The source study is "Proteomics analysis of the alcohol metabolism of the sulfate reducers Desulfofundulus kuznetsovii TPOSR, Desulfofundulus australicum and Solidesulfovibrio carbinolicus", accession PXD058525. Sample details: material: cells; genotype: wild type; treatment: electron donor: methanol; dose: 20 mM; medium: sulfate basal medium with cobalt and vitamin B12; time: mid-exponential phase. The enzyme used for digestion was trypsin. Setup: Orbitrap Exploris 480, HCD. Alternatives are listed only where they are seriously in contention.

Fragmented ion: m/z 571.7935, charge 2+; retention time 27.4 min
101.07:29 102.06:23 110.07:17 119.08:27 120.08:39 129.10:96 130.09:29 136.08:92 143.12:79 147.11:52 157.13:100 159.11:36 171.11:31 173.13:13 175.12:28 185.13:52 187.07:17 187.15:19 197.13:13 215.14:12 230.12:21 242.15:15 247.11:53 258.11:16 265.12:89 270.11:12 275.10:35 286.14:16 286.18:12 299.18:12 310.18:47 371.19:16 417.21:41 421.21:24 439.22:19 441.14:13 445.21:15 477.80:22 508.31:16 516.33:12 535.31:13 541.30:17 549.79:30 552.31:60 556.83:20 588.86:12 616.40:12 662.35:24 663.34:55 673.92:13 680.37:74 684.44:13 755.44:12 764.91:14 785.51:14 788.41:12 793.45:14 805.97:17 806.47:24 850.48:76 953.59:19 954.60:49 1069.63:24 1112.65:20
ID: EYGIQLEYK
ID confidence: very high
Competing matches: nothing close
Monoisotopic mass: 1141.5655 Da; Intensity explained: 45%; Cleavages seen: 7 of 8; Protein match: WbqC family protein (C3Y92_20085, A0A4P6HQJ1); Protein positions: 181-189; Order taken from the database: E1-Y2
Peak identities:
101.07 29 immonium Q
102.06 23 a1
110.07 17 none
119.08 27 none
120.08 39 none
129.10 96 y1-H2O
130.09 29 y1-NH3
136.08 92 immonium Y
143.12 79 none
147.11 52 y1
157.13 100 none
159.11 36 none
171.11 31 none
173.13 13 none
175.12 28 none
185.13 52 none
187.07 17 none
187.15 19 none
197.13 13 none
215.14 12 none
230.12 21 none
242.15 15 none
247.11 53 none
258.11 16 none
265.12 89 a2
270.11 12 none
275.10 35 b2-H2O
286.14 16 none
286.18 12 none
299.18 12 GIQ internal
310.18 47 y2
371.19 16 QLE internal
417.21 41 none
421.21 24 y3-H2O
439.22 19 y3
441.14 13 none
445.21 15 b4-H2O
477.80 22 none
508.31 16 none
516.33 12 none
535.31 13 none
541.30 17 none
549.79 30 none
552.31 60 y4
556.83 20 none
588.86 12 none
616.40 12 none
662.35 24 y5-H2O
663.34 55 y5-NH3
673.92 13 none
680.37 74 y5
684.44 13 none
755.44 12 none
764.91 14 none
785.51 14 none
788.41 12 none
793.45 14 y6
805.97 17 none
806.47 24 none
850.48 76 y7
953.59 19 none
954.60 49 none
1069.63 24 none
1112.65 20 none